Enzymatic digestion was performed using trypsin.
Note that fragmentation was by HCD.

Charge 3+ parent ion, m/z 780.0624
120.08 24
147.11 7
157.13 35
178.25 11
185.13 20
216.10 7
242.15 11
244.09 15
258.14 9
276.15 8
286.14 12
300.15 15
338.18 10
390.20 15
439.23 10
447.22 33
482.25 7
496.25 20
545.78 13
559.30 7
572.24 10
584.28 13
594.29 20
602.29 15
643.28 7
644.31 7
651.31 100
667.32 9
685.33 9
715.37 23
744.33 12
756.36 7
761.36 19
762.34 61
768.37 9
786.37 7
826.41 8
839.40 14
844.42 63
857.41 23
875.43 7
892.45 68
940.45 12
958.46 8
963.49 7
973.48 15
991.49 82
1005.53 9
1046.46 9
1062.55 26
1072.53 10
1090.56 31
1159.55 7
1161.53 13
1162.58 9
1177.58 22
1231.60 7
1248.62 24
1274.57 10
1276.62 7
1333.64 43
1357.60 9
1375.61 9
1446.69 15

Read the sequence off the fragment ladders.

The uncharged mass of the precursor at m/z 780.0624 (3+) is 2337.165 Da.

y ladder as read from the C-terminus, with water plus a proton (19.018) as the base:
y1 147.11: +128.09 = K
y2 276.15: +129.04 = E
y3 390.20: +114.05 = N
y4 447.22: +57.02 = G
y5 594.29: +147.07 = F
y6 651.31: +57.02 = G
y8 892.45: +241.14 = a gap consistent with L/I + Q
y9 1005.53: +113.08 = L/I
y10 1062.55: +57.02 = G
y11 1177.58: +115.03 = D
y12 1248.62: +71.04 = A
The whole peptide (MH+) lies 1089.55 above the last y ion, matching an unread stretch

b ions: N-terminus first, starting mass one proton (1.007):
b(n) 338.18: +337.17 = an unread stretch
b(n) 439.23: +101.05 = T
b(n) 602.29: +163.06 = Y
b(n) 715.37: +113.08 = L/I
b(n) 844.42: +129.05 = E
b(n) 991.49: +147.07 = F
b(n) 1090.56: +99.07 = V
b(n) 1276.62: +186.06 = a gap consistent with W, or A + D, or E + G
b(n) 1333.64: +57.02 = G

What the steps support is [337.17]TYLEFVADGL[241.14]GFGNEK; they leave the rest open. L = Leu or Ile.

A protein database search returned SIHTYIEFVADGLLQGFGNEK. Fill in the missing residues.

SIH accounts for the 337.17 gap (calc. 337.175).
LQ accounts for the 241.14 gap (calc. 241.143).
The peptide's calculated mass is 2337.164 Da.

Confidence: very high
Peak assignments: 120.08 imm. F; 147.11 y1; 216.10 internal NE-CO; 242.15 internal LQ; 244.09 internal NE; 258.14 y2-H2O; 276.15 y2; 286.14 internal VAD; 338.18 b3; 390.20 y3; 439.23 b4; 447.22 y4; 496.25 b8 2+; 545.78 b9 2+; 584.28 b5-H2O; 594.29 y5; 602.29 b5; 651.31 y6; 667.32 b12 2+; 715.37 b6; 761.36 y7-H2O; 762.34 y7-NH3; 826.41 b7-H2O; 844.42 b7; 875.43 y8-NH3; 892.45 y8; 963.49 a8; 973.48 b8-H2O; 991.49 b8; 1005.53 y9; 1062.55 y10; 1090.56 b9; 1177.58 y11; 1231.60 y12-NH3; 1248.62 y12; 1276.62 b11; 1333.64 b12